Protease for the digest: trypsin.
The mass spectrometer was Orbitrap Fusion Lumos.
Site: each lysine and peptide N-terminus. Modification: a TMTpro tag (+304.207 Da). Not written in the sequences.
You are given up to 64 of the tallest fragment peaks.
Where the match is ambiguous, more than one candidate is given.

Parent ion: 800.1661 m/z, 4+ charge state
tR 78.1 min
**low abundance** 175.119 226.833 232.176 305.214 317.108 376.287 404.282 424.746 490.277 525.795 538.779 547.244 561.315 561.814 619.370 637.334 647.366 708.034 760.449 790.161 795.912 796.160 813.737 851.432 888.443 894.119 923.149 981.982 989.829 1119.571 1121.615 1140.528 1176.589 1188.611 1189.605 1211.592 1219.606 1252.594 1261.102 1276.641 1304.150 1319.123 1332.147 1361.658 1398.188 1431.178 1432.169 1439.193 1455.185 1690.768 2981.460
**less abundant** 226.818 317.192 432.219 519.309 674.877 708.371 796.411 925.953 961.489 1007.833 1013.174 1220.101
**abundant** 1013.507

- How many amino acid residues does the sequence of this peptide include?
  A total of 24 residues.

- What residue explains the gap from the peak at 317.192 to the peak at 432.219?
  Measured gap 115.027 versus residue mass 115.027: a match to aspartate (D).

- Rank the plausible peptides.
  VDQLSNDVNAMRSDVQAAKDDAAR
Confidence in the match: 99%

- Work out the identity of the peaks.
  175.119 = y1+, 317.192 = y3+, 432.219 = y4+, 547.244 = y5+, 490.277 = y6++, 525.795 = y7++, 1121.615 = y8+, 561.315 = y8++, 674.877 = y10++, 708.034 = y17+++, 1219.606 = y20++, 404.282 = b1+, 519.309 = b2+, 647.366 = b3+, 760.449 = b4+, 376.287 = a1+, 619.370 = a3+, 795.912 = precursor-NH3++++, 317.108 = int SND, 305.214 = intact tag, 561.814 = y8++ isotope, 708.371 = y17+++ isotope, 796.160 = precursor-NH3++++ isotope, 796.411 = precursor-NH3++++ 2nd isotope

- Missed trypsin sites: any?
  2, located after R12 and K19.

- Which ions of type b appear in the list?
  b1, b2, b3 and b4.

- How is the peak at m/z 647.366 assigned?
  m/z 647.366 is b3+: the first 3 residues (VDQ), charge 1+.